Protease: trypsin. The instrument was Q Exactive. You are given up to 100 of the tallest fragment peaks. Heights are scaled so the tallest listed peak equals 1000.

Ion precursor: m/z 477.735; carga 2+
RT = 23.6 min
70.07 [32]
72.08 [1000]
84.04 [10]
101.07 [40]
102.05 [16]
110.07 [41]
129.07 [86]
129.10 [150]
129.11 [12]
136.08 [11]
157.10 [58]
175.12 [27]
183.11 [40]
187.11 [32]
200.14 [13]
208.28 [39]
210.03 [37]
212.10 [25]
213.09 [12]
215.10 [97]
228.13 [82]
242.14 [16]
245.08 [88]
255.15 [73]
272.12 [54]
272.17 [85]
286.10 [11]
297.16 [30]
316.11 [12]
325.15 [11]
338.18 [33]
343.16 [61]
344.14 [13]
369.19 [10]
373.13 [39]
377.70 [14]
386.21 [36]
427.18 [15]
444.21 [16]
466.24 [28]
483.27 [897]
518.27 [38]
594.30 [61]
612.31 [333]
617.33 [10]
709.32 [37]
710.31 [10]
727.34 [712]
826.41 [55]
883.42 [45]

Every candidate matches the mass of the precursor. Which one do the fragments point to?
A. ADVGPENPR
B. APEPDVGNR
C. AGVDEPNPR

C
Matched ions (b and y): 6 for A, 2 for B and 12 for C.

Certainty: very high, 99%
Ions assigned: 175.12: y1, 272.17: y2, 386.21: y3, 483.27: y4, 242.14: y4^2, 612.31: y5, 727.34: y6, 826.41: y7, 883.42: y8, 129.07: b2, 228.13: b3, 343.16: b4, 255.15: y2-NH3, 369.19: y3-NH3, 466.24: y4-NH3, 594.30: y5-H2O, 709.32: y6-H2O, 710.31: y6-NH3, 325.15: b4-H2O, 101.07: a2, 200.14: a3, 129.10: int(GV-CO), 157.10: int(GV), 187.11: int(VD-CO), 212.10: int(PN), 215.10: int(VD), 245.08: int(DE), 272.12: int(GVD), 344.14: int(VDE), 70.07: immonium P, 72.08: immonium V, 84.04: immonium E-H2O, 102.05: immonium E, 129.11: immonium R